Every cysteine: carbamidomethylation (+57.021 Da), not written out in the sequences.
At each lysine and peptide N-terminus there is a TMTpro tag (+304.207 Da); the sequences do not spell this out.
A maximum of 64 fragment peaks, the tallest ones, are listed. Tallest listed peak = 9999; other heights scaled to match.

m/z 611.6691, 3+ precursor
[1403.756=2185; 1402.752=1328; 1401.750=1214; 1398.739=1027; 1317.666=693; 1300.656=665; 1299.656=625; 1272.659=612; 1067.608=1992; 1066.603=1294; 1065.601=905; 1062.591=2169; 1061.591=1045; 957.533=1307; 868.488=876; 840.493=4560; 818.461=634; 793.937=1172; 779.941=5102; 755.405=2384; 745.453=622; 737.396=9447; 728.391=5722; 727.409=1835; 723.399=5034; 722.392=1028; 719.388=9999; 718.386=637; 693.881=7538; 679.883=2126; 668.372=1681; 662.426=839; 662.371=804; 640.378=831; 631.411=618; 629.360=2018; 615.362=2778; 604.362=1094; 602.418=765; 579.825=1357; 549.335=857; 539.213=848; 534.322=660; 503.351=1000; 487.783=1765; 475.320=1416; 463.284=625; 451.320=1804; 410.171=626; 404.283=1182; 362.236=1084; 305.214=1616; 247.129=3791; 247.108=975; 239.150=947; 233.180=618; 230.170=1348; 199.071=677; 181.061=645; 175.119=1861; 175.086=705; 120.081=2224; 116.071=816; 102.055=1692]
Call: GLEDVRPSVESLLD - very high
Theoretical neutral mass: 1831.9852 Da | Share of listed intensity explained: 44% | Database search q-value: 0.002 | Taxon: Homo sapiens | Precursor neutral mass: 1831.985 Da | Residues the ladder does not order: P7-S8, L13-D14
Fragment annotation: 102.06 (imm(E)); 247.13 (y2); 305.21 (intact tag); 362.24 (b1); 475.32 (b2); 487.78 (b6(2+)); 579.83 (b8(2+)); 604.36 (b3); 629.36 (b9(2+)); 693.88 (b10(2+)); 719.39 (b4); 728.39 (b11-H2O(2+)); 737.40 (b11(2+)); 793.94 (b12(2+)); 818.46 (b5); 957.53 (b6-NH3)

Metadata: The sample analysed here came from Homo sapiens. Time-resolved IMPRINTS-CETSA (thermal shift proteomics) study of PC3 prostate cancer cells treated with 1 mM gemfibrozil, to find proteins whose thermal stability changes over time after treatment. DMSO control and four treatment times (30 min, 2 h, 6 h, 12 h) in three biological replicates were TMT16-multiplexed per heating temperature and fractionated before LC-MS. Conditions of this sample: strain: PC3; fraction: 5. The protease here was trypsin. Fragmentation was carried out by HCD, with Q Exactive as the instrument.